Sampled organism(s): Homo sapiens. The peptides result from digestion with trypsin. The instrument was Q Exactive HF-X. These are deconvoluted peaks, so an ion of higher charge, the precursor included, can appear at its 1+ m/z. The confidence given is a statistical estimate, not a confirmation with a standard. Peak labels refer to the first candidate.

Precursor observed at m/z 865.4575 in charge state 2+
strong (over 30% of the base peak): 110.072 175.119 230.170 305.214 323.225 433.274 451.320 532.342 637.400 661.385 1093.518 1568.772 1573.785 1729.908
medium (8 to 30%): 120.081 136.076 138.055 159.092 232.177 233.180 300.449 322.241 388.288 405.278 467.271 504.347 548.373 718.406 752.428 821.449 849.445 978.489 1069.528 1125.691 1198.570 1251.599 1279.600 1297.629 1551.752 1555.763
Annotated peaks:
* 451.320 = y1
* 637.400 = y2
* 752.428 = y3
* 1069.528 = y6
* 1198.570 = y7
* 433.274 = b1
* 532.342 = b2
* 661.385 = b3
* 718.406 = b4
* 849.445 = b5
* 978.489 = b6
* 1093.518 = b7
* 1279.600 = b8
* 405.278 = a1
* 504.347 = a2
* 821.449 = a5
* 1251.599 = a8
* 1729.908 = precursor
* 159.092 = immonium W
* 305.214 = tag ion
Best match: [TMTpro]-QVEGMEDWK[TMTpro] (secure)
Mods: a TMTpro tag on the N-terminus and a TMTpro tag on K9
Mass error: +0.1 ppm
Matched intensity: 57%
Cleavages seen: 8 of 8
Protein match: Zinc-alpha-2-glycoprotein (AZGP1, P25311)
Protein's organism: Homo sapiens